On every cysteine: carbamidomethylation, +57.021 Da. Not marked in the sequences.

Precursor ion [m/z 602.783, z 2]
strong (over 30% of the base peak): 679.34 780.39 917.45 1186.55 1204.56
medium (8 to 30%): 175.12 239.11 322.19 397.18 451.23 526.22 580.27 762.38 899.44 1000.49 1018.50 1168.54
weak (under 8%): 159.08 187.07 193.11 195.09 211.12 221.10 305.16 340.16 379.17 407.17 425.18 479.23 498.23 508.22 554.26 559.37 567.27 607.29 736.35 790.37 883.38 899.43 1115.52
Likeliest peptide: ADTHTVEEFR
Assignment confidence: 99%
PTMs: none; Theoretical neutral mass: 1203.5520 Da; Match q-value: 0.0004; Source protein: Tropomodulin-1 isoform X1 (LOC113500422, A0A7E5W8N8); Position in protein: 330-339; Species: Trichoplusia ni; Cleavage: one end was not made by the enzyme; Residues the ladder does not order: none
Marked peaks: y6 at 780.39; y7 at 917.45; y5 at 679.34; precursor at 1204.56; y7-H2O at 899.44; y2 at 322.19; y8-H2O at 1000.49; y8 at 1018.50; int. TH at 239.11; y4 at 580.27; a4 at 397.18; y6-H2O at 762.38; b5 at 526.22; y1 at 175.12; y3 at 451.23; b4 at 425.18; y9-H2O at 1115.52; b2 at 187.07; y9++ at 567.27; b5-H2O at 508.22; b8 at 883.38; int. TH-CO at 211.12; b6-H2O at 607.29; int. THT at 340.16; a5 at 498.23; b4-H2O at 407.17; y2-NH3 at 305.16; a2 at 159.08; int. TH-H2O at 221.10

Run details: Species listed for the study: Spodoptera frugiperda and Trichoplusia ni. Experimental condition: strain: High Five; material: cells; extract: tryptic peptides, high pH reversed-phase prefractionated; method: MaxQuant Andromeda peak list, HCD FTMS. Digestion: trypsin. The software merged each recognised isotope cluster into one peak at charge 1.